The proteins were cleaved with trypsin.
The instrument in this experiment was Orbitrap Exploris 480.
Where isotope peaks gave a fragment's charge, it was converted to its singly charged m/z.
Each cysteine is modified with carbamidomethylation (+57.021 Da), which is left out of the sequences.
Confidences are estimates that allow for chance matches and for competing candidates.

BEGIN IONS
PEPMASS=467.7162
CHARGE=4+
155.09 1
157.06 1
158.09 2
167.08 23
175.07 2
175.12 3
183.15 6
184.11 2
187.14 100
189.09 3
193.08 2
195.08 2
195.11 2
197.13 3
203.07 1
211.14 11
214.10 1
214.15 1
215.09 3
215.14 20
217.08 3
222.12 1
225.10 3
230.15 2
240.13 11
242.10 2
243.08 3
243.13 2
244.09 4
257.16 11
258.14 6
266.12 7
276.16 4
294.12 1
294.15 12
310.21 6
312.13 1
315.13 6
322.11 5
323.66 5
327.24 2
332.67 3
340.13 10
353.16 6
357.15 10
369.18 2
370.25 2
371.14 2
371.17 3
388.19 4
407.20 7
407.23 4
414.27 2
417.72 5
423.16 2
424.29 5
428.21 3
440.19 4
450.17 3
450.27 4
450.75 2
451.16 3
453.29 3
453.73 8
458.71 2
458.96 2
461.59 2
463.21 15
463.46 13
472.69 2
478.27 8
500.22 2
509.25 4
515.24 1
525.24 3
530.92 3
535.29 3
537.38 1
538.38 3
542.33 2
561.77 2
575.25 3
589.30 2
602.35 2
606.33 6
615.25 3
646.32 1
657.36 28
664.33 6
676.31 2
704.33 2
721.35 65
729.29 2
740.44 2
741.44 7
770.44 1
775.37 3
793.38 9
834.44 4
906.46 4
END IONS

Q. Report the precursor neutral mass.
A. 1866.836 Da, found by subtracting 1.00728 from the m/z and multiplying the difference by 4.

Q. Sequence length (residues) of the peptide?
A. 15 amino acid residues.

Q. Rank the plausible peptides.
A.
1. QMEKDNSELEEKMEK - 99%

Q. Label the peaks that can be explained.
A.
242.10  b2-H2O
243.08  b2-NH3
258.14  y2-H2O
276.16  y2
323.66  y5-H2O^2+
332.67  y5^2+
371.14  b3-H2O
388.19  y6-H2O^2+
407.20  y3
453.73  y7^2+
463.21  p-H2O^4+
463.46  p-NH3^4+
472.69  b8-H2O^2+
500.22  b4-NH3
509.25  y8-H2O^2+
535.29  y4
561.77  y9^2+
615.25  b5-NH3
646.32  y5-H2O
664.33  y5
676.31  y11^2+
729.29  b6-NH3
775.37  y6-H2O
793.38  y6
906.46  y7

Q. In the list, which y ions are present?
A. y2, y3, y4, y5, y6, y7, y9 and y11.

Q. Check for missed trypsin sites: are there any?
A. The sequence shows 2: after K4 and K12.

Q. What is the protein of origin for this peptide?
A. DNA repair protein RAD50 (RAD50, Q92878), residues 281 to 295.